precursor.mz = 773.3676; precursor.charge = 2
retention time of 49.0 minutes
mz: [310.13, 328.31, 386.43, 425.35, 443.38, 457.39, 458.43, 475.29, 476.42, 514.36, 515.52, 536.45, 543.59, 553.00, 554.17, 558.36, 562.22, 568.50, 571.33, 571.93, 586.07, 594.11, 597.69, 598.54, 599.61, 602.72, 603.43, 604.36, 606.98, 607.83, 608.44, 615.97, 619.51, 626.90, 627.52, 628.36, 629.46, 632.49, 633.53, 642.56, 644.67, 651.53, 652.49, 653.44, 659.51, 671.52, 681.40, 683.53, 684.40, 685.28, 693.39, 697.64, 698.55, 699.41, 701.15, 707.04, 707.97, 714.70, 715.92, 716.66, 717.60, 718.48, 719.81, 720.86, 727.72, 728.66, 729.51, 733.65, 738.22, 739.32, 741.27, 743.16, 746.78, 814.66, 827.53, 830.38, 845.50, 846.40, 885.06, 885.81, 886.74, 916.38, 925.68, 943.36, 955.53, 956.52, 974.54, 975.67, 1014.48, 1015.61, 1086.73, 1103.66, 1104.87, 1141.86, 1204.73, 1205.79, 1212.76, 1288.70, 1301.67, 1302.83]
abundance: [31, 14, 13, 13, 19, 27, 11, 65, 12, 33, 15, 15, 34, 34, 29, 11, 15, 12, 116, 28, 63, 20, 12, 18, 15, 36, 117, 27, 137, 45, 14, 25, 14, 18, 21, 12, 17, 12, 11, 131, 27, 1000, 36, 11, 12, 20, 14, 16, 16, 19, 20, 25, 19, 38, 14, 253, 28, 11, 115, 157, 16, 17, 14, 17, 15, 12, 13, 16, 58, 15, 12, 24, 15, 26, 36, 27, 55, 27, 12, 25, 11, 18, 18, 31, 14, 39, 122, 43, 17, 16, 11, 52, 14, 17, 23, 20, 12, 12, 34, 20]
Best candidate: DEPTEEEIKKGEAA (prob. 99%)
Mods: none | Monoisotopic mass: 1544.7206 Da | Precursor mass error: +0.0 ppm | Bonds covered: 9 of 13 | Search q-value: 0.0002 | Source protein: Putative nucleosome assembly protein C364.06 (SPCC364.06, O59797) | Residues: 126-139 | Taxon: Schizosaccharomyces pombe | Precursor neutral mass: 1544.721 Da | Stretches of unproven order: K10-A14
Peak identities:
y5	475.29
y5 iso1	476.42
y6	603.43
y6 iso1	604.36
y12-H2O++	642.56
y12++	651.53
y7-NH3	699.41
y13-H2O++	707.04
y13++	715.92
y7	716.66
y7 iso1	717.60
y8-H2O	827.53
b7	830.38
y8	845.50
y8 iso1	846.40
b8	943.36
y9-H2O	956.52
y9	974.54
y9 iso1	975.67
y10	1103.66
y11	1204.73
y11 iso1	1205.79
y12	1301.67
y12 iso1	1302.83

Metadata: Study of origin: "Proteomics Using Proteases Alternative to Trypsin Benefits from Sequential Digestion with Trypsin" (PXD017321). Species: Schizosaccharomyces pombe OY26. Setup: LTQ Orbitrap Elite, CID. Fragments were measured at unit resolution, so match them within 0.5 m/z.